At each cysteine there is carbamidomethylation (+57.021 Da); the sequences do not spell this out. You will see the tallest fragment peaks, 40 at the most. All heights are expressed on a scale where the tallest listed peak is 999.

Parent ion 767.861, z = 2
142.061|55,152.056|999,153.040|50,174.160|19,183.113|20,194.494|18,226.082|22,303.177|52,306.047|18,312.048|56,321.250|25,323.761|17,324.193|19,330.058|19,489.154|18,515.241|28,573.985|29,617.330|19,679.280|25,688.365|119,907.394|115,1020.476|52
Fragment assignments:
  303.177 y2
  679.280 y5
  907.394 y7
  1020.476 y8
  515.241 b5
  183.113 b2-H2O
Call: ISANEIDLTCDQR [90%]
Modified residues: only the fixed ones
Chemical formula: C61H103N19O25S
Calculated monoisotopic mass: 1533.7093 Da
Bonds covered: 4 of 12
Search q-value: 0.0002
From protein: NFX1-type zinc finger-containing protein 1 homolog (znfx-1, E9P860)
Location: 1892-1904
Taxon: Caenorhabditis elegans
Observed mass: 1533.707 Da
Order not fixed by the main ion series: I1-E5, D7-L8, T9-D11, Q12-R13

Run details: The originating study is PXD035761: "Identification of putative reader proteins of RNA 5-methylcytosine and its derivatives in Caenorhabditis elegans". The specimen is from Caenorhabditis elegans. Sample details: material: whole worm lysate, RNA bait pulldown; time: gravid adult; medium: NGM plates with E. coli HB101. Protein digestion was performed with trypsin. Data acquired on Q Exactive. Where isotope peaks gave a fragment's charge, it was converted to its singly charged m/z.